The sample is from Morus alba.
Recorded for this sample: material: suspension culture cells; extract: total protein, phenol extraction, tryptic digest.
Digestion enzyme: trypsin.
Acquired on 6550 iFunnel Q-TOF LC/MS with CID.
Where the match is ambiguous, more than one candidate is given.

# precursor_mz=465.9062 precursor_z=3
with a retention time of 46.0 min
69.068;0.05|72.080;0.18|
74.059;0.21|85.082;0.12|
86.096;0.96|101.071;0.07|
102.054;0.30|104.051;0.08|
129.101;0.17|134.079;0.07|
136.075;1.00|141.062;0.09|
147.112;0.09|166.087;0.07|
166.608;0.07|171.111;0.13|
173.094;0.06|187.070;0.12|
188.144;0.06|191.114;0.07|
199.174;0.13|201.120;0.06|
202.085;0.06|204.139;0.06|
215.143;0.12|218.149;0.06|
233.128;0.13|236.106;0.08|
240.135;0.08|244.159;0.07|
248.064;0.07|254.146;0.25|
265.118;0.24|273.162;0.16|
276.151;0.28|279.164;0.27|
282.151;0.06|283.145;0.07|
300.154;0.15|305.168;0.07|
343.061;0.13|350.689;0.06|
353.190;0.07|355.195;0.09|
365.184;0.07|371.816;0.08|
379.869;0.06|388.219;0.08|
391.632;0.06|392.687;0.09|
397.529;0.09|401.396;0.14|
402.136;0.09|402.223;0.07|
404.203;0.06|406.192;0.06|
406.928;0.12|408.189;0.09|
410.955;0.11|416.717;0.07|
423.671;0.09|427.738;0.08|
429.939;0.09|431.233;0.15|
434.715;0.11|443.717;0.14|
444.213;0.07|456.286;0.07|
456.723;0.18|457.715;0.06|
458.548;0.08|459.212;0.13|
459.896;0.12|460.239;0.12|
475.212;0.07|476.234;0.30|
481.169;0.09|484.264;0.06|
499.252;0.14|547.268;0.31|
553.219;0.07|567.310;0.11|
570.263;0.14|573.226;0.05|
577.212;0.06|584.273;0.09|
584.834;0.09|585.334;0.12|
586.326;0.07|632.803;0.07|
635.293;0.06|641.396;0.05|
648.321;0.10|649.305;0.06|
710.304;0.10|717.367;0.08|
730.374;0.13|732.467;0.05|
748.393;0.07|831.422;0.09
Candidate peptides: {"IGTLAEYTAAEEK": "99%"}
PTMs: none
Calculated monoisotopic mass: 1394.6929 Da
Precursor mass error: +2.8 ppm
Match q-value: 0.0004
Order not shown by the fragments: I1-G2, T3-A5, A10-E11
Fragment ions: y1 147.112 | y1 2+ 74.059 | y2 276.151 | y4 476.234 | y5 547.268 | y6 648.321 | y7 2+ 406.192 | b2 171.111 | b5 456.286 | b6 585.334 | b7 748.393 | y1-H2O 129.101 | y4-NH3 459.212 | y12-H2O 2+ 632.803 | b3-H2O 254.146 | b6-H2O 567.310 | b7-H2O 730.374 | b8-H2O 831.422 | parent-H2O 3+ 459.896 | imm(L/I) 86.096 | imm(E) 102.054 | imm(Y) 136.075